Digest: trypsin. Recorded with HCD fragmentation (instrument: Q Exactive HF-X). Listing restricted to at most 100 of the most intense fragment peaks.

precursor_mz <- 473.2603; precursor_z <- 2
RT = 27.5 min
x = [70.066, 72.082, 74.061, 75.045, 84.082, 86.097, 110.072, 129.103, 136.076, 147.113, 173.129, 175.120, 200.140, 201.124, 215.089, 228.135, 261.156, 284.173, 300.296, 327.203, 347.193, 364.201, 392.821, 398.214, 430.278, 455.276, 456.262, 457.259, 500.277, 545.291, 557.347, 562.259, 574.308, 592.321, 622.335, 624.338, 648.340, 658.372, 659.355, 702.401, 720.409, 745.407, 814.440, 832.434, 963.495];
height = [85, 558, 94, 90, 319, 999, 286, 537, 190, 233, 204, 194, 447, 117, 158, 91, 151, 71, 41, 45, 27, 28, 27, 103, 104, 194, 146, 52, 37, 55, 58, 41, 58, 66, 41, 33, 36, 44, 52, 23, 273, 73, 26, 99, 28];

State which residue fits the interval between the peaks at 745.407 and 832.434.
The interval measures 87.027 and matches serine (S), residue mass 87.032.

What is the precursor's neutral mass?
In daltons, 944.506, from (m/z − 1.00728) × 2.

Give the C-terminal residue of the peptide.
K = lysine.

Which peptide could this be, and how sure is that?
ISSLFHNK
Conf.: 99%
Other candidates: -

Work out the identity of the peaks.
Imm-K-17 = 84.082 | Imm-L/I = 86.097 | Imm-H = 110.072 | y1-18 = 129.103 | y1 = 147.113 | a2 = 173.129 | b2 = 201.124 | y2 = 261.156 | y6-18(2+) = 364.201 | y3 = 398.214 | y4 = 545.291 | y5 = 658.372 | y6 = 745.407 | y7 = 832.434

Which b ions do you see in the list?
b2.

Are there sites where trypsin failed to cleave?
The peptide contains none.

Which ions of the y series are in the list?
y1, y2, y3, y4, y5, y6 and y7.

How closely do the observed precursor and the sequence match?
From the calculated m/z, 473.2613, an error of -2.0 ppm follows.